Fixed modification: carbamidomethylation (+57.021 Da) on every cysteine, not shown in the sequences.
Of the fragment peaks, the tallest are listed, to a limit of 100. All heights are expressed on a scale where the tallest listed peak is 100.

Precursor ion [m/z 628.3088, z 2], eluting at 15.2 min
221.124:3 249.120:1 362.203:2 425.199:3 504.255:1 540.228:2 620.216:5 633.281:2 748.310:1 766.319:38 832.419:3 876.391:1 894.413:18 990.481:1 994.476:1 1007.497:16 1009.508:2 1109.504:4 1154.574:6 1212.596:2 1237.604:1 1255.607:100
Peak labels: 221.124 a2 | 249.120 b2 | 362.203 b3 | 425.199 y3 | 504.255 y8 2+ | 540.228 y4 | 620.216 PEDYD internal | 748.310 y6-H2O | 766.319 y6 | 876.391 y7-H2O | 894.413 y7 | 990.481 y8-NH3 | 994.476 b8 | 1007.497 y8 | 1109.504 b9 | 1154.574 y9 | 1255.607 precursor
Interpretation: TFIKPEDYDK (prob. 99%)
Mods: none; Elemental formula: C58H86N12O19; Backbone bonds with an ion: 8 of 9; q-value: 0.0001; Source protein: Aconitate hydratase, mitochondrial (PDIGIT_LOCUS11642, A0A9W4UKW9); Protein positions: 708-717; Peptide ends: one end was not made by the enzyme

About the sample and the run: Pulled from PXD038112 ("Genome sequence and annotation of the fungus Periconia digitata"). The sample analysed here came from Periconia digitata. Mycelium ground in liquid nitrogen, sequential Tris/NaCl/urea/guanidine extraction, reduction, alkylation, trypsin digestion, C18 cleanup; nanoUHPLC timsTOF Pro PASEF DDA, Aurora C18 column, 57 min gradient. The proteins were cleaved with trypsin. What were the spectra measured on? timsTOF Pro.